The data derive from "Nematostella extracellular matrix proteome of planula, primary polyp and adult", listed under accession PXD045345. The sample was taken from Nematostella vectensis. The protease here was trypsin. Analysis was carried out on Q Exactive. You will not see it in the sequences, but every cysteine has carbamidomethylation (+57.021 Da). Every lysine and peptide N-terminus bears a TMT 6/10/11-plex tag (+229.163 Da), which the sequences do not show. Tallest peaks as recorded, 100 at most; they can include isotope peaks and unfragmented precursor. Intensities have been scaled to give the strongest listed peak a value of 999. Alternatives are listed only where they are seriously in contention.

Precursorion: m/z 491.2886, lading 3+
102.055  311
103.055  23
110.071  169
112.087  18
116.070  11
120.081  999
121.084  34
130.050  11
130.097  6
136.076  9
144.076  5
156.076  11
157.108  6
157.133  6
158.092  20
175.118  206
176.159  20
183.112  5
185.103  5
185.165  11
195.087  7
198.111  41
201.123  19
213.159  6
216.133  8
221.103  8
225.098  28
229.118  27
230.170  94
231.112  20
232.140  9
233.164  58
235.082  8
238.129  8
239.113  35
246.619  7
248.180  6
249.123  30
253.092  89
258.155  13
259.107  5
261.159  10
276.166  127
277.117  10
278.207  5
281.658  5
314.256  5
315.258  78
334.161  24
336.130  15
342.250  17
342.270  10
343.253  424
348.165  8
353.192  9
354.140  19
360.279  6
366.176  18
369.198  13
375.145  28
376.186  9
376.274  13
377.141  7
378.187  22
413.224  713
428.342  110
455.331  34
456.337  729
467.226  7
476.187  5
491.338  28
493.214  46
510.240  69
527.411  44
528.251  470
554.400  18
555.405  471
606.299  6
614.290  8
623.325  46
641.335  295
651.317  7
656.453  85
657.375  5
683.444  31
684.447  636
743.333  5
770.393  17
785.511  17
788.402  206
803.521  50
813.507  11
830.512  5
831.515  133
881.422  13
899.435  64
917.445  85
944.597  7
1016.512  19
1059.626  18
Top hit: LIVEFLDHTR
Assignment confidence: very high, 99%
PTMs: only the fixed ones; Bonds covered: 9 of 9; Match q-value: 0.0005; Protein match: UBZ4-type domain-containing protein (NEMVEDRAFT_v1g246104, A7SLY2); Species: Nematostella vectensis; Order not fixed by the main ion series: none
Marked peaks:
ion	m/z
imm(E)	102.055
imm(H)	110.071
imm(R-NH3)	112.087
imm(F)	120.081
imm(F) 13C	121.084
y(1)-H2O	157.108
y(1)-NH3	158.092
y(1)	175.118
IV-CO internal	185.165
y(3)-H2O++	198.111
VE-CO internal	201.123
IV internal	213.159
HT-H2O internal	221.103
DH-CO internal	225.098
VE internal	229.118
cleaved tag	230.170
FL-CO internal	233.164
HT internal	239.113
EF-CO internal	249.123
DH internal	253.092
y(2)-H2O	258.155
EF-H2O internal	259.107
FL internal	261.159
y(2)	276.166
EF internal	277.117
a(1)	315.258
DHT-H2O internal	336.130
b(1)	343.253
DHT internal	354.140
LDH internal	366.176
VEF internal	376.186
y(3)	413.224
a(2)	428.342
b(2)	456.337
LDHT internal	467.226
y(4)-H2O	510.240
a(3)	527.411
y(4)	528.251
b(3)	555.405
y(5)-H2O	623.325
y(5)	641.335
a(4)	656.453
b(4)	684.447
y(6)-H2O	770.393
y(6)	788.402
a(5)	803.521
b(5)-H2O	813.507
b(5)	831.515
y(7)-H2O	899.435
y(7)	917.445
b(6)	944.597
y(8)	1016.512
b(7)	1059.626